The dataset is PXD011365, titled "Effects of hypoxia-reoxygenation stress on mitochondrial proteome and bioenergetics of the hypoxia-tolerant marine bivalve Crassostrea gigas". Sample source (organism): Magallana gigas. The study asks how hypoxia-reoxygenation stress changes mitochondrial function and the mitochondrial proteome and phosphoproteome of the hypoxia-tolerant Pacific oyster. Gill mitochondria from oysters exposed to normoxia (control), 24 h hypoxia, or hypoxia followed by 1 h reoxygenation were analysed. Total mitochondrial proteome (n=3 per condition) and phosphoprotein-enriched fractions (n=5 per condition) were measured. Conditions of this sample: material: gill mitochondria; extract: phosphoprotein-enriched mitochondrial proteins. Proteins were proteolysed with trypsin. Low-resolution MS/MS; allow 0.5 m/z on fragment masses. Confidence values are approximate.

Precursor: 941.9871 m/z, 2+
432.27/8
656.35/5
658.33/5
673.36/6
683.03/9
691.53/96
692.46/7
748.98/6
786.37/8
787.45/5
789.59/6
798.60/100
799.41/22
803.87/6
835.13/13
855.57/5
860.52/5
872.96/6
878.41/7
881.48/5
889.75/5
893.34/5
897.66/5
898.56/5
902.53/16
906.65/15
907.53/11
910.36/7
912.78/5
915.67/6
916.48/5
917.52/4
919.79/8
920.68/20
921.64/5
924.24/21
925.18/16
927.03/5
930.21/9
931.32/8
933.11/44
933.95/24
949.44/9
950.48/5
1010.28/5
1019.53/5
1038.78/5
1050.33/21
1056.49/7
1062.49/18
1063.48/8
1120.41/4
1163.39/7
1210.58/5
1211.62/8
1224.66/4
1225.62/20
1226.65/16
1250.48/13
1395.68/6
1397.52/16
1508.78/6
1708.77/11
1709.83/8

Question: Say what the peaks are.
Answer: 798.60 y13++ | 691.53 y11++ | 933.11 p-H2O++ | 1225.62 y10 | 1062.49 y9 | 1226.65 y10 iso1 | 906.65 y15++ | 1708.77 b15 | 949.44 y8 | 1709.83 b15 iso1 | 1063.48 y9 iso1 | 786.37 y7 | 748.98 y12++ | 673.36 y6 | 1508.78 b13 | 1395.68 b12 | 1210.58 b10 | 658.33 b6 | 787.45 y7 iso1 | 656.35 y6-NH3 | 950.48 y8 iso1

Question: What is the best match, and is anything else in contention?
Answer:
* ATDVDRYIYLNALAER [confident, 99%]